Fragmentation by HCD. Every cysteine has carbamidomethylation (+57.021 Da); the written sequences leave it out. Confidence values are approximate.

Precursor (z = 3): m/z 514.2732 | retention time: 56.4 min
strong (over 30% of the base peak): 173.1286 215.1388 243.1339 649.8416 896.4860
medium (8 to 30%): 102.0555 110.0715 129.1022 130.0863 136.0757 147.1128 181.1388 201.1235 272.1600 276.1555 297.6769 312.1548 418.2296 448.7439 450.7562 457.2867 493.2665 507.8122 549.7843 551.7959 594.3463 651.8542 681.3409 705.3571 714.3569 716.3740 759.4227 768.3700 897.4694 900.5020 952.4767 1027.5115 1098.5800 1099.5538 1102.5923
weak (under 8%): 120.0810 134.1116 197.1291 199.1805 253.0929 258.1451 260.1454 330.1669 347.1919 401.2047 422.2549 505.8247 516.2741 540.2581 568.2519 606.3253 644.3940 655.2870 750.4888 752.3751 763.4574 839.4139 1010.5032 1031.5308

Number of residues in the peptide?
Residues: 14.

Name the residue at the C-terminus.
Lysine, written K.

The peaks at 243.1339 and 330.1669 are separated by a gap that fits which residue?
Measured gap 87.0330 versus residue mass 87.0320: a match to serine (S).

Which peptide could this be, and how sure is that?
LESIAMHDIIAAEK
Match confidence: 99%
Lower-ranked matches: none found

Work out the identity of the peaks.
a2: 215.1388
y12++: 649.8416
b2: 243.1339
internal SI-CO: 173.1286
y8: 896.4860
y10++: 549.7843
internal SIA: 272.1600
imm. H: 110.0715
y8++: 448.7439
y7: 759.4227
y1: 147.1128
imm. E: 102.0555
internal SI: 201.1235
y13++: 714.3569
y1-H2O: 129.1022
y9: 1027.5115
y4: 418.2296
y2: 276.1555
b3-H2O: 312.1548
y1-NH3: 130.0863
y13-H2O++: 705.3571
y2-H2O: 258.1451
b3: 330.1669
y11++: 606.3253
internal HD: 253.0929
y6: 644.3940
y3: 347.1919
y4-NH3: 401.2047
b9: 1010.5032